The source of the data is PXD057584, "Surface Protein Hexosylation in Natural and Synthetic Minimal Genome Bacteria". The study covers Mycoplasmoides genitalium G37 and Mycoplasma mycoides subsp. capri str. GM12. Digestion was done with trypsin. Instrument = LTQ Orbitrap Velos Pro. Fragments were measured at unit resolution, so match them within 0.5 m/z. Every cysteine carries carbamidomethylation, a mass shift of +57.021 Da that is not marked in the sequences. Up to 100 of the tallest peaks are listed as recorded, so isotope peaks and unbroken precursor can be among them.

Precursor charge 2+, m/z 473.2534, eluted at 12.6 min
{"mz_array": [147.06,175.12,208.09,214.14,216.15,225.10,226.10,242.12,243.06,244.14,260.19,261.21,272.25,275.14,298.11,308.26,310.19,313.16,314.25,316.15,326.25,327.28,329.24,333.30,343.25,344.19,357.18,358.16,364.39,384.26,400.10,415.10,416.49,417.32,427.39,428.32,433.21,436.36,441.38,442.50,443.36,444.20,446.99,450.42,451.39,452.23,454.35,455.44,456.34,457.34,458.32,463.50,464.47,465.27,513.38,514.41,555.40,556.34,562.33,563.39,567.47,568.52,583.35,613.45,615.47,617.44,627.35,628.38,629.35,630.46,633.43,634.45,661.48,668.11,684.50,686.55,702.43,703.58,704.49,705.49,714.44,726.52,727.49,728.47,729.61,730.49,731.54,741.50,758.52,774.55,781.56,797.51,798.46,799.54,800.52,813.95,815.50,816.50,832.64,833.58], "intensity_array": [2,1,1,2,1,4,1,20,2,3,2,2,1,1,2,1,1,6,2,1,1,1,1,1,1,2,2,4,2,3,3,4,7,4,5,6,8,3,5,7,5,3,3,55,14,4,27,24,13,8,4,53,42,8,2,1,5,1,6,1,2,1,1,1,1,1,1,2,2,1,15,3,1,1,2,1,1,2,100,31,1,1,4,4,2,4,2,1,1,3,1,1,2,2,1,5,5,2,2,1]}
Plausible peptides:
- IQAAEGTGAK (0.99)
PTMs: none
Elemental formula: C39H68N12O15
Error: -0.5 ppm
Explained intensity: 33%
Bond coverage: 4 of 9
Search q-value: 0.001
Measured neutral mass: 944.492 Da
Cleavage: one end was not made by the enzyme
Annotated peaks: b2-NH3 at 225.10; b2 at 242.12; b3 at 313.16; y4-H2O at 358.16; b4 at 384.26; y5 at 433.21; y6 at 562.33; y6 M+1 at 563.39; y7 at 633.43; y7 M+1 at 634.45; y8 at 704.49; y8 M+1 at 705.49